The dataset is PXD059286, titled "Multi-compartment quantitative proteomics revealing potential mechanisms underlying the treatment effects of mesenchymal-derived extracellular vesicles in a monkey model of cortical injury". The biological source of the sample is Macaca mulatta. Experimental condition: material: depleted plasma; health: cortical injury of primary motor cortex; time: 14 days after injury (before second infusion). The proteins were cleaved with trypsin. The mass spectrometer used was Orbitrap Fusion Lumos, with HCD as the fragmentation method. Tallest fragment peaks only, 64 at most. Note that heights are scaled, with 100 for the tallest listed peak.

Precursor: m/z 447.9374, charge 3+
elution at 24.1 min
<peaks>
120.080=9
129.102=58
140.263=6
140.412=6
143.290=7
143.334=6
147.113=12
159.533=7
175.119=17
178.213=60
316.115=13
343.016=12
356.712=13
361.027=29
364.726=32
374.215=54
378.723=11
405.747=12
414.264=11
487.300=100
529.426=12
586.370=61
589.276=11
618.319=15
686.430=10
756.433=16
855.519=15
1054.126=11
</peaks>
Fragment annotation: y1 (175.12), y4 (374.22), b7^2+ (378.72), y5 (487.30), y6 (586.37), b7 (756.43), b8 (855.52)
Best hit: SKAKNQVVIAAGR
How sure: 90%
Intensity explained: 44%; Bond coverage: 4 of 12; Neutral mass: 1340.790 Da; Stretches of unproven order: S1-V7, A10-G12